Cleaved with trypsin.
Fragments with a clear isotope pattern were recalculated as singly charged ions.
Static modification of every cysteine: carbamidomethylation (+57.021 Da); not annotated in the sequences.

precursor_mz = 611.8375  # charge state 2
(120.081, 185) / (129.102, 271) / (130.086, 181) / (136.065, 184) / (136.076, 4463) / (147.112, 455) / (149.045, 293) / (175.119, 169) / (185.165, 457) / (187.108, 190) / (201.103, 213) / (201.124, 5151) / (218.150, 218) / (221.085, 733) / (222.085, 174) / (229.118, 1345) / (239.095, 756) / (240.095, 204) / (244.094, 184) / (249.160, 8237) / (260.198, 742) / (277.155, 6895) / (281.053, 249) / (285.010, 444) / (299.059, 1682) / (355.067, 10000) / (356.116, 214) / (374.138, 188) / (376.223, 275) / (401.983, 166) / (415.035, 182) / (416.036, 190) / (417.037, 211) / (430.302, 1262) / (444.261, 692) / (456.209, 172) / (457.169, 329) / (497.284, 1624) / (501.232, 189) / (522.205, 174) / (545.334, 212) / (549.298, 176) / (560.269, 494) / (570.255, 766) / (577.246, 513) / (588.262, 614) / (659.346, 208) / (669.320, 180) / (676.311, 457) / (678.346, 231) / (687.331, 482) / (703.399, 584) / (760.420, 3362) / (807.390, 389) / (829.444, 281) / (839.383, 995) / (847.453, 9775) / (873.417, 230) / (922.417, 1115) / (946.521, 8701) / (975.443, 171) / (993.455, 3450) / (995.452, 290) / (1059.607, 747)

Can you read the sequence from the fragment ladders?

For the precursor at m/z 611.8375 in charge state 2+, the neutral mass is 1221.660 Da.

The y series goes from the C-terminus, and its starting value is water plus a proton (19.018):
y1 147.112: +128.094 = K
y2 260.198: +113.086 = L/I
y4 430.302: +170.104 = perhaps A + V, or G + L/I (order unknown)
y5 545.334: +115.032 = D
y7 703.399: +158.065 = perhaps A + S, or G + T (order unknown)
y8 760.420: +57.021 = G
y9 847.453: +87.033 = S
y10 946.521: +99.068 = V
y11 1059.607: +113.086 = L/I
From: last y ion; to: whole peptide (MH+); difference: 163.06 = Y

Beginning at a proton (1.007), read the b ions from the N-terminus:
b2 277.155: +276.148 = perhaps L/I + Y (order unknown)
b3 376.223: +99.068 = V
b? 678.346: +302.123 = a gap of unknown composition

So far the sequence reads YLVSG{158.065}D{170.104}LK, with masses in place of the unread parts. L = Leu or Ile.

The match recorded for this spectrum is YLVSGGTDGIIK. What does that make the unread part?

GT accounts for the 158.065 gap (calc. 158.069).
GI accounts for the 170.104 gap (calc. 170.106).
Its calculated mass is 1221.661 Da, and the precursor gives 1221.660.

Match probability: 99%
Peak labels:
y9	847.453
y10	946.521
a2	249.160
b2	277.155
immonium Y	136.076
y8	760.420
y4	430.302
y11	1059.607
y2	260.198
y7	703.399
y1	147.112
y9-H2O	829.444
b3	376.223
y1-H2O	129.102
b7	678.346
y5	545.334
internal-VS	187.108
y1-NH3	130.086